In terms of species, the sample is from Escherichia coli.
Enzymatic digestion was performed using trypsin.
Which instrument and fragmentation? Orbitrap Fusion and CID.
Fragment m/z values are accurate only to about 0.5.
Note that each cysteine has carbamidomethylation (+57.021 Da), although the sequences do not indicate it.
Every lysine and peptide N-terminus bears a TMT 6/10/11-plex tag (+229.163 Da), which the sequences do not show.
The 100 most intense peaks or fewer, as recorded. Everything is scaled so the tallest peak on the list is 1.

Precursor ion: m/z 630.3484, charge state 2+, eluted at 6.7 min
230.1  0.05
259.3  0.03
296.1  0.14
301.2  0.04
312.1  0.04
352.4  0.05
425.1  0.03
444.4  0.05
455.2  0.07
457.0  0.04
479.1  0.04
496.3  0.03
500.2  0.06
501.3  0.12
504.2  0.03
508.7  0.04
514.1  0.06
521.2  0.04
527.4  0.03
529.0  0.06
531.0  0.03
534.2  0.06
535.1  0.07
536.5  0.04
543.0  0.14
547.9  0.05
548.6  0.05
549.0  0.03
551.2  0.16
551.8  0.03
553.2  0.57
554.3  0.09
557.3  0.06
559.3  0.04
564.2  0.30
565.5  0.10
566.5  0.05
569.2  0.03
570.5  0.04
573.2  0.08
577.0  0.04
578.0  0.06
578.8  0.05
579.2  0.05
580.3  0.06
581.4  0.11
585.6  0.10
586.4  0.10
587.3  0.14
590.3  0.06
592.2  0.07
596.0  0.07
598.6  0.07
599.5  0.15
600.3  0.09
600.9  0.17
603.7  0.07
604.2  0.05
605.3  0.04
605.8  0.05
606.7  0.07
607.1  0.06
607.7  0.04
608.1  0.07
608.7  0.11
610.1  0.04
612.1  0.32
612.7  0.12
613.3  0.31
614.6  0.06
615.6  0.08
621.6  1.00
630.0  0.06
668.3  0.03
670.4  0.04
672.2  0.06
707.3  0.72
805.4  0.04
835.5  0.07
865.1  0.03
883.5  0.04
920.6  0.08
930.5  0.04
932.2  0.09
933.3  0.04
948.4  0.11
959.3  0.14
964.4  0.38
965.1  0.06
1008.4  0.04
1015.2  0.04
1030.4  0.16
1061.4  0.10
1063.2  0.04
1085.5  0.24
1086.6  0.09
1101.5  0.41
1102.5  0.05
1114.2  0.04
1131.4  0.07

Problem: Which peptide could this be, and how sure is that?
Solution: PQHDQLHR
Certainty: very high, 99%

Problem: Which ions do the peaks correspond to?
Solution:
312.1 → y2+
425.1 → y3+
553.2 → y4+
668.3 → y5+
805.4 → y6+
455.2 → b2+
592.2 → b3+
707.3 → b4+
835.5 → b5+
948.4 → b6+
1085.5 → b7+
930.5 → b6-H2O+
564.2 → a3+
621.6 → p-H2O++
554.3 → y4+ iso1
1086.6 → b7+ iso1